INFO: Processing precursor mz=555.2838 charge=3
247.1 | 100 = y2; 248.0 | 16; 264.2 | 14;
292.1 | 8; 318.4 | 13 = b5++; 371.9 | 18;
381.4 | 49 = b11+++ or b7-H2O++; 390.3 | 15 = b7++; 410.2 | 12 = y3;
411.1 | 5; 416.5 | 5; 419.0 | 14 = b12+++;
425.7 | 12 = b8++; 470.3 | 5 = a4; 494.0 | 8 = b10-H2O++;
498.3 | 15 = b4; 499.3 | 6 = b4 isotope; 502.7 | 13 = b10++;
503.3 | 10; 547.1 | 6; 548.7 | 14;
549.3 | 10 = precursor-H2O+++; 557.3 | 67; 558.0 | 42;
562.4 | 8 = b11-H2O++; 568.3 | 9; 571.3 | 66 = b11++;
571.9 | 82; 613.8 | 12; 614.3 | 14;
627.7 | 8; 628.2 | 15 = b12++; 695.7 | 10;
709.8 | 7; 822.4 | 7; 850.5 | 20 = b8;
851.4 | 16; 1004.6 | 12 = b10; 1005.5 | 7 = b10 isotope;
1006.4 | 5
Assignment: RLVEHSGAPGHIYPM
ID confidence: firm
Lower-ranked matches: nothing close
Calculated mass: 1662.8300 Da; Precursor mass error: -0.3 ppm; Explained intensity: 52%; Cleavages seen: 8 of 14; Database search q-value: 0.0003; Precursor neutral mass: 1662.830 Da; Residues the ladder does not order: R1-E4, S6-G7, P9-G10, P14-M15

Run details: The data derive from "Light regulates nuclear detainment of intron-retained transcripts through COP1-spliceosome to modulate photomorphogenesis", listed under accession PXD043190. Taxonomy: Arabidopsis thaliana. Experimental condition: genotype: DCS5 overexpression (YFP tag); treatment: immunoprecipitation bait DCS5 (YFP tag). Enzyme used for proteolysis: trypsin. MS2 spectra: HCD, acquired on Orbitrap Fusion. MS2 resolution: low (0.5 m/z tolerance).